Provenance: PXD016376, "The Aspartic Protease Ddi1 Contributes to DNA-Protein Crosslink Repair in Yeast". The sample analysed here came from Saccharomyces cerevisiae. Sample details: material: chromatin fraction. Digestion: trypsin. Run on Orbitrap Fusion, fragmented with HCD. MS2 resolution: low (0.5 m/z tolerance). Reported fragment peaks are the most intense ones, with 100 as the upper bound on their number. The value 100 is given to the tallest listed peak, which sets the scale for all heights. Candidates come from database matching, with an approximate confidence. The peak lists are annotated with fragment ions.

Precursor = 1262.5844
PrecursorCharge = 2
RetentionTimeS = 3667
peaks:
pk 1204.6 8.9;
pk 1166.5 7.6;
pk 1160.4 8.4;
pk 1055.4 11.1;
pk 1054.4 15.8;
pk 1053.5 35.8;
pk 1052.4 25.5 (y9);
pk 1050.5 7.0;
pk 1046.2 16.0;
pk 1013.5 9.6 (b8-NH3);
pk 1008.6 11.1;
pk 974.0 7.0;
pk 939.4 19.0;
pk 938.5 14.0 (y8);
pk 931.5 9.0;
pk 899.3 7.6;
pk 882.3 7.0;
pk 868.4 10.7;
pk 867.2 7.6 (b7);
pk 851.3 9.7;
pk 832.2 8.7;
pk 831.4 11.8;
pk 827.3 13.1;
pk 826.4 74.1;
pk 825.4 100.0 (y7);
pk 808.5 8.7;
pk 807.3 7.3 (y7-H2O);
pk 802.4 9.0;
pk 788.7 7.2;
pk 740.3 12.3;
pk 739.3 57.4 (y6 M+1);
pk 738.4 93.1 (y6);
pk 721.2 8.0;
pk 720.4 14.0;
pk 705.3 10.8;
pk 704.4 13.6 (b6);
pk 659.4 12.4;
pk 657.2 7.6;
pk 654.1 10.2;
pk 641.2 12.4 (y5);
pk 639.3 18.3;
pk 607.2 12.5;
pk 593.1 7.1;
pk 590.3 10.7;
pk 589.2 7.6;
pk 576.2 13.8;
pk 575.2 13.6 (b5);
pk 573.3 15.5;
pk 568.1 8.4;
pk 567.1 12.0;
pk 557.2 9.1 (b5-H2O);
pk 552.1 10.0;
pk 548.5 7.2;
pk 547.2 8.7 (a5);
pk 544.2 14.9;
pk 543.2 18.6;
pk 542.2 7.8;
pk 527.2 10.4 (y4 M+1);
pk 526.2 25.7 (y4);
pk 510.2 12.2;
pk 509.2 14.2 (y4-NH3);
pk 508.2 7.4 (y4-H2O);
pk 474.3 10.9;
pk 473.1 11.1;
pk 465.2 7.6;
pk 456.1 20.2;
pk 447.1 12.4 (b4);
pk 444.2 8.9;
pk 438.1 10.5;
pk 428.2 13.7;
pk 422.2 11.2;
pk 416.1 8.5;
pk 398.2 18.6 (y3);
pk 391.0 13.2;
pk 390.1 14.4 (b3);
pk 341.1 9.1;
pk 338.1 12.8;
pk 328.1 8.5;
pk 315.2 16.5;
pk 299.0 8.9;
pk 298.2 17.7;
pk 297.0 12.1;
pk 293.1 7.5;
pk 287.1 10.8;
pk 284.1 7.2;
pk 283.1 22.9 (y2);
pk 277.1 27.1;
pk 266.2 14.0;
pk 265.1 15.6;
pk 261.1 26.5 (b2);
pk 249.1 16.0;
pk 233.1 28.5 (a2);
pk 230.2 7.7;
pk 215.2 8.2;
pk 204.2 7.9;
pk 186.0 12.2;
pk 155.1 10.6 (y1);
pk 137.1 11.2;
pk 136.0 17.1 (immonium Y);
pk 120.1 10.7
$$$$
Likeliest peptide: FLEGQEYYEEALNISPDQDQK[Label:13C(6)15N(2)], almost certain, 99%
Mods: a heavy SILAC label on K21; Backbone bonds with an ion: 15 of 20; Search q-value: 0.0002; From protein: Coatomer subunit beta' (SEC27, P41811); Observed mass: 2523.154 Da; Residues whose order the peaks leave open: F1-L2, Y8-L12